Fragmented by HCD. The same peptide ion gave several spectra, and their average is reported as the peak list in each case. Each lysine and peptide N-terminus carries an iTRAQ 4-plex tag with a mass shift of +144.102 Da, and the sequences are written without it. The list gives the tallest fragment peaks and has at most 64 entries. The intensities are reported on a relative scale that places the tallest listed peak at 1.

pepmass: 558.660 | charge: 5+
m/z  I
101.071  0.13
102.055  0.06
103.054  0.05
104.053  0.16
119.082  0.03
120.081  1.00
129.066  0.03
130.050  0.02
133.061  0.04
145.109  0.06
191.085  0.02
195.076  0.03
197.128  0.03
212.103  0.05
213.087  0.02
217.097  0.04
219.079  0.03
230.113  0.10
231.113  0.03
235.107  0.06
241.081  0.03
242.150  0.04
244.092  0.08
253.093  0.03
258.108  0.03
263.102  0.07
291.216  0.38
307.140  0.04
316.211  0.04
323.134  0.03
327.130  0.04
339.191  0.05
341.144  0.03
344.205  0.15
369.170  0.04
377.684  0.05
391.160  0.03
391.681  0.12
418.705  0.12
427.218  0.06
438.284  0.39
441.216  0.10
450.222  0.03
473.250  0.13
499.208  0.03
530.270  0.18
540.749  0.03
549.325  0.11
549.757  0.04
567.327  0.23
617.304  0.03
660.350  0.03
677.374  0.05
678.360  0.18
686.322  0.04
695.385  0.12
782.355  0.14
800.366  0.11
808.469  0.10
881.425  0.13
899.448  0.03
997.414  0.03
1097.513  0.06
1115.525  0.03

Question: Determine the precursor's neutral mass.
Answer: 2788.264 Da; that is (m/z − 1.00728) times 5.

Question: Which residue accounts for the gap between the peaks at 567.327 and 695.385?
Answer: The interval measures 128.058 and matches glutamine (Q), residue mass 128.059.

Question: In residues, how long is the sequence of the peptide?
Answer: The peptide has 22 residues.

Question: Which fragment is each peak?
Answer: {"101.071": "imm(Q)", "102.055": "imm(E)", "104.053": "imm(M)", "120.081": "imm(F)", "129.066": "int. GA", "145.109": "whole tag", "191.085": "int. SM-CO", "212.103": "int. QT-H2O", "217.097": "int. FS-H2O", "219.079": "int. SM", "230.113": "int. QT", "231.113": "int. QT M+1", "235.107": "int. FS", "242.150": "int. QI", "244.092": "int. DQ", "258.108": "int. QE", "263.102": "int. FD", "291.216": "y(1)", "316.211": "a(3)", "339.191": "y(4)-H2O(2+)", "344.205": "b(3)", "391.160": "int. FDQ", "438.284": "y(2)", "473.250": "b(4)", "530.270": "b(5)", "549.325": "y(3)-H2O", "567.327": "y(3)", "617.304": "b(6)", "677.374": "y(4)-H2O", "678.360": "y(4)-NH3", "686.322": "b(7)-H3PO4", "695.385": "y(4)", "800.366": "b(8)-H3PO4", "808.469": "y(5)", "997.414": "b(9)"}

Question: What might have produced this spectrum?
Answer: AGAEGSS[Phospho]NVFSMFDQTQIQEFK (confidence 90%) or AGAEGS[Phospho]SNVFSMFDQTQIQEFK (confidence 5%)